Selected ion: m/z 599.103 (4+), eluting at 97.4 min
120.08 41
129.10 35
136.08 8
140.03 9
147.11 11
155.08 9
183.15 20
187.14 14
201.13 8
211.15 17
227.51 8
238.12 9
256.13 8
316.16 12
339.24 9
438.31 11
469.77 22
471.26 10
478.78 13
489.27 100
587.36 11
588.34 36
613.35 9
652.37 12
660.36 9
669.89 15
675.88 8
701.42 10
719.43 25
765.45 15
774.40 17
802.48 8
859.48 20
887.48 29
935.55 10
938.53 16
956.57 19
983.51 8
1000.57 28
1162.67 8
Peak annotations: 147.11: y1; 489.27: y5; 588.34: y6; 701.42: y7; 802.48: y8; 859.48: y9; 478.78: y10(2+); 660.36: b5; 774.40: b6; 887.48: b7; 1000.57: b8; 613.35: b10(2+); 669.89: b11(2+); 719.43: b12(2+); 129.10: y1-H2O; 471.26: y5-H2O; 938.53: y10-H2O; 469.77: y10-H2O(2+); 316.16: b2-NH3; 155.08: PG internal; 183.15: PI-CO internal; 211.15: PI internal; 238.12: PGT-H2O internal; 256.13: PGT internal; 339.24: IKP internal; 438.31: KPIV internal; 120.08: imm. F
Assignment: FK(+57.02)QAQNIIKPIVPGTIVPSGTK
How sure: 55%
Close rivals: (+57.02)-FKQAQNIIKPIVPGTIVPSGTK (20%); other (25%)
Precursor neutral mass: 2392.383 Da

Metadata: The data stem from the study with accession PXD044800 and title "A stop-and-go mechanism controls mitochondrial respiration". The analysed material came from Saccharomyces cerevisiae. Sample details: material: mitochondria. The digest was prepared with trypsin. MS/MS acquired on Orbitrap Exploris 480.